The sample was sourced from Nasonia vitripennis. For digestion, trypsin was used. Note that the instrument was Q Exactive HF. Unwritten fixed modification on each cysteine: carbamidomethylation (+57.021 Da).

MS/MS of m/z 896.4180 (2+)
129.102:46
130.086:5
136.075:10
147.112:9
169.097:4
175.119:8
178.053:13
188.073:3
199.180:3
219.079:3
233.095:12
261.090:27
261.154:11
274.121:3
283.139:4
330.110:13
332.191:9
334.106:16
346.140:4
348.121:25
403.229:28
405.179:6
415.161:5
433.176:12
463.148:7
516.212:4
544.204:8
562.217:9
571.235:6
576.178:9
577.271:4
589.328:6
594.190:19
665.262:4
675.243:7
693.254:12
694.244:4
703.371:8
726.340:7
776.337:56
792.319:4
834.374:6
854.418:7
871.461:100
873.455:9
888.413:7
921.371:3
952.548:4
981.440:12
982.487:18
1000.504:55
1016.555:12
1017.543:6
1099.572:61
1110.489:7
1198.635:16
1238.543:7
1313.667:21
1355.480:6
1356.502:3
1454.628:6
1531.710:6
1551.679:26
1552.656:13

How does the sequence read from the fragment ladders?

Given a precursor m/z of 896.4180 and a charge of 2+, the neutral mass equals 1790.821 Da.

y ions: C-terminus first, starting mass water plus a proton (19.018):
y1 147.112: +128.094 = K
y2 261.154: +114.042 = N
y3 332.191: +71.037 = A
y4 403.229: +71.038 = A
y? 589.328: +186.099 = a gap, perhaps W, or S + V
y? 703.371: +114.043 = N
y? 871.461: +168.090 = a gap, perhaps A + P
y? 1000.504: +129.043 = E
y? 1099.572: +99.068 = V
y? 1198.635: +99.063 = V
y? 1313.667: +115.032 = D
From the final y ion to the whole peptide (MH+): 478.16 = a gap, not read here

b series read N-terminus first; origin at a proton (1.007):
b2 261.090: +260.083 = a gap, perhaps E + M
b3 348.121: +87.031 = S
b5 594.190: +246.069 = a gap, perhaps D + M
b6 693.254: +99.064 = V
b7 792.319: +99.065 = V
b8 921.371: +129.052 = E

Given the precursor mass, the b ion at 348.121 and the y ion at 1313.667 break bonds that are 131.05 apart: M

From these steps alone: [gap 260.083]SMDVVE[gap 168.090]N[gap 186.099]AANK.

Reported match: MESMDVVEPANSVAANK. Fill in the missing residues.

The gap of 260.083 is ME, calculated 260.083.
The gap of 168.090 is PA, calculated 168.090.
The gap of 186.099 is SV, calculated 186.100.
Peptide mass: 1790.818 Da (calculated).

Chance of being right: 99%
What each peak is: y9 871.461; y11 1099.572; y10 1000.504; y1-H2O 129.102; y4 403.229; b2 261.090; b3 348.121; y13 1313.667; b5 594.190; y10-H2O 982.487; y12 1198.635; int. SMD 334.106; b3-H2O 330.110; int. SMDV 433.176; a2 233.095; b6 693.254; y2 261.154; y3 332.191; y1 147.112; b5-H2O 576.178; y7 703.371; b6-H2O 675.243; int. ESMD 463.148; y6 589.328; y1-NH3 130.086; int. PAN 283.139; int. PA 169.097; a6 665.262; int. MDV 346.140; b7 792.319; b8 921.371; int. SM 219.079
Probable second peptide in the scan: KIPSEQEFQEEICR/2 at m/z 896.93, with y1 175.119; y4 577.271; y6 834.374; y7 981.440; y8 1110.489; y9 1238.543; y12 1551.679